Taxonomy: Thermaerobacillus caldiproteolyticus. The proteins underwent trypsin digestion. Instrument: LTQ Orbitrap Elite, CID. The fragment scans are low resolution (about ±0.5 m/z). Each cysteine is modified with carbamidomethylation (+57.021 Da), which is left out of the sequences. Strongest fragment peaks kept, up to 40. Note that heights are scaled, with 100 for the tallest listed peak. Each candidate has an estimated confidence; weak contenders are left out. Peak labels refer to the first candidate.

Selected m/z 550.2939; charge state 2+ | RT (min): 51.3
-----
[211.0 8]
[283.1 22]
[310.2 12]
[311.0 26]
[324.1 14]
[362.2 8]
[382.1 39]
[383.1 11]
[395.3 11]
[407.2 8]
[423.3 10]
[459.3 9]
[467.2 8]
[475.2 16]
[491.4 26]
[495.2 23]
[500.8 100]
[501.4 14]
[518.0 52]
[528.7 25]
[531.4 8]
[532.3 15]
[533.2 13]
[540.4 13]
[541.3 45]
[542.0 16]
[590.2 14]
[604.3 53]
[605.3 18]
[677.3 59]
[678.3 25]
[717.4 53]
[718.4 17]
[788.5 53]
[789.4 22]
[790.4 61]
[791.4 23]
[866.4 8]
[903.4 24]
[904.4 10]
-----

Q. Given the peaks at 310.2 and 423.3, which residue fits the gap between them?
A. Gap of 113.1 observed, consistent with residue mass 113.1 for leucine or isoleucine (L/I).

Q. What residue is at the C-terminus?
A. The residue is arginine (R).

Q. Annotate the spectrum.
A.
y9^2+	500.8
y7	790.4
y6	677.3
p-H2O^2+	541.3
y6 iso1	678.3
y8	903.4
y7 iso1	791.4
y4	475.2
y5	590.2
b3	310.2
a4	395.3
b4	423.3
y8 iso1	904.4

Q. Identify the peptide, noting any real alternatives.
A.
1) VPILSDGNER (90%)

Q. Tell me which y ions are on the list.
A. y4, y5, y6, y7, y8 and y9.

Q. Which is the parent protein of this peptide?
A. Acetyl-CoA C-acetyltransferase (HNR31_003268, A0A7V9Z9J3), residues 122 to 131.

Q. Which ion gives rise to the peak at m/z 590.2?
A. The signal at m/z 590.2 corresponds to y5, namely the last 5 residues (DGNER), charge 1+.